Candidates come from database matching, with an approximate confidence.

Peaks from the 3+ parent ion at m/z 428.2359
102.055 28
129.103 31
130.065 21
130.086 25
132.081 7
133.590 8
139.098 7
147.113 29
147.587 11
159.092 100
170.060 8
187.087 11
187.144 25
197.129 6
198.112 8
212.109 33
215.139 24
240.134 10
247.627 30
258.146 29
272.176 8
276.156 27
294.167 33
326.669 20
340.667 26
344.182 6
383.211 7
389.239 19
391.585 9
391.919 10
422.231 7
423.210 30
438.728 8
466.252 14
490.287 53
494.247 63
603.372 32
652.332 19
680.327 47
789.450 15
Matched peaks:
102.055	imm E
129.103	y1-H2O+
130.086	y1-NH3+
147.113	y1+
147.587	b2++
159.092	imm W
187.144	int IT-CO
197.129	int IT-H2O
212.109	b3++
215.139	int IT
247.627	b4++
258.146	y2-H2O+
276.156	y2+
294.167	b2+
340.667	b5++
344.182	int TLE
389.239	y3+
422.231	p-H2O+++
423.210	b3+
438.728	b7-H2O++
466.252	a4+
490.287	y4+
494.247	b4+
603.372	y5+
652.332	a5+
680.327	b5+
789.450	y6+
Sequence: RHEAWITLEK - confident, 99%
Modifications: none
Monoisotopic mass: 1281.6830 Da
Explained intensity: 85%
Bond coverage: 8 of 9
Observed mass: 1281.686 Da
Order not fixed by the main ion series: R1-H2

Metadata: Sample details: method: data-dependent acquisition. Proteolytic enzyme: trypsin. The peptide ions were fragmented by HCD.